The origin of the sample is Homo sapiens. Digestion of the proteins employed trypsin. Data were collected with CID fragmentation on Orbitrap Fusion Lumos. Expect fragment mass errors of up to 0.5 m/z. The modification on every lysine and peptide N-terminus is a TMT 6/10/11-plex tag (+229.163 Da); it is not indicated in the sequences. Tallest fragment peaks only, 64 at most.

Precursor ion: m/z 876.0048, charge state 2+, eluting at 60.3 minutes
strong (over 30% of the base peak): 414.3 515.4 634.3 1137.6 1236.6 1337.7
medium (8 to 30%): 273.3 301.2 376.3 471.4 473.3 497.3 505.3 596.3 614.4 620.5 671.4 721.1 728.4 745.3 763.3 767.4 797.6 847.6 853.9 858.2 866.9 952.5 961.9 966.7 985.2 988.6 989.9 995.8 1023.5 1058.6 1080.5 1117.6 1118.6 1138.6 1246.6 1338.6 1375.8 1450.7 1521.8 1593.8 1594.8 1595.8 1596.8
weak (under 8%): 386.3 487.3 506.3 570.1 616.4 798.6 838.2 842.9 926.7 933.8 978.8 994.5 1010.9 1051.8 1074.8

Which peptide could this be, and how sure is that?
1. ALTVGGFIEEEK, 0.99

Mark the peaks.
376.3 is y_1+ +K, 505.3 is y_2+ +E, 634.3 is y_3+ +E, 763.3 is y_4+ +E, 1023.5 is y_6+ +FI, 1080.5 is y_7+ +G, 1137.6 is y_8+ +G, 1236.6 is y_9+ +V, 1337.7 is y_10+ +T, 1450.7 is y_11+ +L, 301.2 is b_1+ +A, 414.3 is b_2+ +L, 515.4 is b_3+ +T, 614.4 is b_4+ +V, 671.4 is b_5+ +G, 728.4 is b_6+ +G, 988.6 is b_8+ +FI, 1117.6 is b_9+ +E, 1246.6 is b_10+ +E, 1375.8 is b_11+ +E, 616.4 is y_3-H2O+, 745.3 is y_4-H2O+, 497.3 is b_3-H2O+, 596.3 is b_4-H2O+, 273.3 is a_1+, 386.3 is a_2+, 866.9 is p-H2O++, 506.3 is y_2+ M+1, 1118.6 is b_9+ M+1, 1138.6 is y_8+ M+1, 1338.6 is y_10+ M+1

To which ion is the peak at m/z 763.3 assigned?
The ion y_4+ gives the peak at m/z 763.3; it corresponds to the last 4 residues (EEEK), charge 1+.

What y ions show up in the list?
y1, y2, y3, y4, y6, y7, y8, y9, y10 and y11.

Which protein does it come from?
RNA-binding protein 27 (RBM27, Q9P2N5), residues 977 to 988.

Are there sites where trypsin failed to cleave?
Missed cleavages: none.